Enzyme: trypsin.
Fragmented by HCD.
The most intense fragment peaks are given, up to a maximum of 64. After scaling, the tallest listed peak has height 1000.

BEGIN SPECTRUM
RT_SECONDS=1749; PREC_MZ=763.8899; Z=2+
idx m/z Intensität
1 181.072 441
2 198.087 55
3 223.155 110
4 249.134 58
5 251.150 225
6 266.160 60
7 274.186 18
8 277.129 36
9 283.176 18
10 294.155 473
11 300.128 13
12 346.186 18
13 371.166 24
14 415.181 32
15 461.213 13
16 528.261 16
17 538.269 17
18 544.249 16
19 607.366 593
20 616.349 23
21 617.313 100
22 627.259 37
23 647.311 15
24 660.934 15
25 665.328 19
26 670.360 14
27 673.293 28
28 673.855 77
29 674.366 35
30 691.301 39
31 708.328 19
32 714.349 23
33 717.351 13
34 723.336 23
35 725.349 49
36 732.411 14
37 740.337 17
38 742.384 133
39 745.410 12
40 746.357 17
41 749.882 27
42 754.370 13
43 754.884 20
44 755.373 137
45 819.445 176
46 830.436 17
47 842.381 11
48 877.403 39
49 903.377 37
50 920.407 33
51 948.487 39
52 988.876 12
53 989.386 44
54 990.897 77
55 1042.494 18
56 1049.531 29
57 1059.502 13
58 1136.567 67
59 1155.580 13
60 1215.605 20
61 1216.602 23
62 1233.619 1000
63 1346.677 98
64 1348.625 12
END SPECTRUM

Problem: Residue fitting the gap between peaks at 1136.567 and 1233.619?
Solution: A residue mass of 97.053, that of proline (P), matches the observed gap of 97.052.

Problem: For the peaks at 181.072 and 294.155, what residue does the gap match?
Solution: The separation is 113.083, consistent with leucine or isoleucine (L/I) at residue mass 113.084.

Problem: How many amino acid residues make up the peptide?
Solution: 13 amino acid residues.

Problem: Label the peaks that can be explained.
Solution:
- 274.186: y(2) +VR
- 607.366: y(5) +PHV
- 819.445: y(7) +PD
- 948.487: y(8) +E
- 1049.531: y(9) +T
- 1136.567: y(10) +S
- 1233.619: y(11) +P
- 617.313: y(11) 2+
- 673.855: y(12) 2+ +L
- 181.072: b(1) +(+43.01)-H
- 294.155: b(2) +L
- 708.328: b(6)
- 920.407: b(8) +PD
- 1215.605: y(11)-H2O
- 1216.602: y(11)-NH3
- 266.160: a(2)
- 754.884: parent-H2O 2+
- 755.373: parent-NH3 2+
- 415.181: int(PSTE)
- 627.259: int(PSTEPD)

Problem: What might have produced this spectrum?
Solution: (+43.01)-HLPSTEPDPHVVR - 0.99